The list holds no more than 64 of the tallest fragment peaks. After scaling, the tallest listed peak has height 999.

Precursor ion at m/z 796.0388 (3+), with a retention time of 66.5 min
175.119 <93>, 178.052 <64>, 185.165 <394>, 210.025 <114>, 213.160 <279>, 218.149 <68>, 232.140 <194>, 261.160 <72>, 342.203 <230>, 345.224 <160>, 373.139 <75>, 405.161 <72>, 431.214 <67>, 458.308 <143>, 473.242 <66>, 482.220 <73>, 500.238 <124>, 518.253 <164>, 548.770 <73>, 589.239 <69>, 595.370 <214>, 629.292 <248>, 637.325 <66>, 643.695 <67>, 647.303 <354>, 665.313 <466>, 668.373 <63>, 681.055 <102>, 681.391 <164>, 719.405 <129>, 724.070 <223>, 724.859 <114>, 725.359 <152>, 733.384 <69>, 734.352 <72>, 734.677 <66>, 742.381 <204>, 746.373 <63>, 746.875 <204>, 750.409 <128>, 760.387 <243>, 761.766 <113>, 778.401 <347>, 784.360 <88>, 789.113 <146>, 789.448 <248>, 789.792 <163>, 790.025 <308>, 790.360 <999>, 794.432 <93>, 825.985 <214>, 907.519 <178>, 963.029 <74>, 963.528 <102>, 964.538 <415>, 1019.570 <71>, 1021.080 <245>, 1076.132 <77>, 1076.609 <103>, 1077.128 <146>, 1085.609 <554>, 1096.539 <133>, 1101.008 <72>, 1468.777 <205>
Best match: not identified
Precursor neutral mass: 2385.095 Da

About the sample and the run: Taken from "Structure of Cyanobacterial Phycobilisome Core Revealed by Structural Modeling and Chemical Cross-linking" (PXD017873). Biological source: Synechocystis sp. PCC 6803 substr. GT-S. Sample details: treatment: BS3 chemical cross-linking. Protease: trypsin. The spectra were recorded on Q Exactive HF.